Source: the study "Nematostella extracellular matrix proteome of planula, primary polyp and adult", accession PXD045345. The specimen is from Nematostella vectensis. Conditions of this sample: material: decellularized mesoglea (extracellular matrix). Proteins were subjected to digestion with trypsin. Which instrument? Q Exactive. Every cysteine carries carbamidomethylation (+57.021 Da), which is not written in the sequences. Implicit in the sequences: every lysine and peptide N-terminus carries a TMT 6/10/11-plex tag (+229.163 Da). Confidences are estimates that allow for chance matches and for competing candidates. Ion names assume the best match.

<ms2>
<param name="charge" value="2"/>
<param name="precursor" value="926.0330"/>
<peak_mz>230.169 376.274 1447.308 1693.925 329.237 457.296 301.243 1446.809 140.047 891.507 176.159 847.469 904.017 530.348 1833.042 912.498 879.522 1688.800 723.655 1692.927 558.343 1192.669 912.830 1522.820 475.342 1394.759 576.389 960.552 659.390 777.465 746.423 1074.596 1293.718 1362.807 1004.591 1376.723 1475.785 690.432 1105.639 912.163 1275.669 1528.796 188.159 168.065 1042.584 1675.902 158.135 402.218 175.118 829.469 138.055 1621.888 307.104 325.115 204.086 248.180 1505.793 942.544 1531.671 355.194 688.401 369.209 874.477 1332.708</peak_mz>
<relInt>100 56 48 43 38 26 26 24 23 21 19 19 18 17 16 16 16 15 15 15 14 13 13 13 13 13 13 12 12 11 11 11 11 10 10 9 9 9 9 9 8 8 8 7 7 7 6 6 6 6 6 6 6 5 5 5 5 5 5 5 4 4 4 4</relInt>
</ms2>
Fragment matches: y1 376.274 | y2 475.342 | y3 576.389 | y4 690.432 | y5 777.465 | y6 891.507 | y7 1004.591 | y8 1105.639 | y9 1192.669 | y10 1293.718 | y11 1394.759 | y12 1522.820 | b1 329.237 | b2 457.296 | b3 558.343 | b4 659.390 | b5 746.423 | b6 847.469 | b7 960.552 | b8 1074.596 | b10 1275.669 | b11 1376.723 | b12 1475.785 | y6-NH3 874.477 | y12-NH3 1505.793 | b7-H2O 942.544 | a1 301.243 | a3 530.348 | tag ion 230.169
Candidates, best first:
1. VQTTSTINSNTVK (almost certain)
Mods: only the fixed ones; Calculated mass: 1850.0515 Da; Error: -0.0 ppm; Order not shown by the fragments: none